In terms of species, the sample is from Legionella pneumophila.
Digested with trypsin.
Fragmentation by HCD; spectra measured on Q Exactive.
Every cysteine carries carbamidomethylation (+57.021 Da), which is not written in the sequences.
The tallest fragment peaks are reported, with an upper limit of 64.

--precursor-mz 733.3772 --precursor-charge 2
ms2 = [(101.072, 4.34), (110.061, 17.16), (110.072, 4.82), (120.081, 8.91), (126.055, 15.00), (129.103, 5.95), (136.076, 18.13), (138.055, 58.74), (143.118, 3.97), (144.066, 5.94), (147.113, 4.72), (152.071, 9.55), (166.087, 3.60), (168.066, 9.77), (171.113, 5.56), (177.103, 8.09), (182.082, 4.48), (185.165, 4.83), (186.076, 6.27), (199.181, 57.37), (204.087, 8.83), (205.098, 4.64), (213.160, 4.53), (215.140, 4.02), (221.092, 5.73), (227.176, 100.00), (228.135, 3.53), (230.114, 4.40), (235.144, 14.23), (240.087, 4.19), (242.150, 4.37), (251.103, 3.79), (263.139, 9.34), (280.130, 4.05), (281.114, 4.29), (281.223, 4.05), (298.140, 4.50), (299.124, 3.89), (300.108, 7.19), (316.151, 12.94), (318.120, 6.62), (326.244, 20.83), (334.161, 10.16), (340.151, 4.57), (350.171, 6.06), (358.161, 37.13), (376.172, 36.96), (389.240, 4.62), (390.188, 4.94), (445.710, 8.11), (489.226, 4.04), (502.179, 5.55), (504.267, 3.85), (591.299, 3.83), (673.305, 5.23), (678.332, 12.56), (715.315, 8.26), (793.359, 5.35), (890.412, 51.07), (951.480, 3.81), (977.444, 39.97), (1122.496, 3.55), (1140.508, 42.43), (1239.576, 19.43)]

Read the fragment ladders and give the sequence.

Taking the precursor at m/z 733.3772 with its charge of 2+, we get a neutral mass of 1464.740 Da.

y series from the C-terminal end, starting value H2O + H+ (19.018):
y1 147.113: +128.095 = K
y3 389.240: +242.127 = a gap (could be E + L/I, or K + N, in either order)
y4 504.267: +115.027 = D
y5 591.299: +87.032 = S
y6 678.332: +87.033 = S
y7 793.359: +115.027 = D
y8 890.412: +97.053 = P
y9 977.444: +87.032 = S
y10 1140.508: +163.064 = Y
y11 1239.576: +99.068 = V
MH+ exceeds the last y ion by 226.17, corresponding to maybe L/I + L/I

b ladder (N-terminus first), start = proton (1.007):
b2 227.176: +226.169 = maybe L/I + L/I
b3 326.244: +99.068 = V

Result: <226.169>VYSPDSSD<242.127>K, incomplete where a mass is shown.

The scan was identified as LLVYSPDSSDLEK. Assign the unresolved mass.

Gap 226.169 -> LL (226.168)
Gap 242.127 -> LE (242.127)
The peptide's calculated mass is 1464.735 Da.

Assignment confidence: 0.99
Peaks accounted for: 129.103 (y1-H2O), 136.076 (immonium Y), 147.113 (y1), 185.165 (int. LV-CO), 199.181 (a2), 213.160 (int. LV), 227.176 (b2), 235.144 (int. VY-CO), 251.103 (int. YS), 263.139 (int. VY), 298.140 (int. SDL-H2O), 316.151 (int. SDL), 326.244 (b3), 340.151 (int. DLE-H2O), 350.171 (int. VYS), 358.161 (int. DLE), 389.240 (y3), 445.710 (y8++), 489.226 (y9++), 502.179 (int. PDSSD), 504.267 (y4), 591.299 (y5), 678.332 (y6), 793.359 (y7), 890.412 (y8), 977.444 (y9), 1122.496 (y10-H2O), 1140.508 (y10), 1239.576 (y11)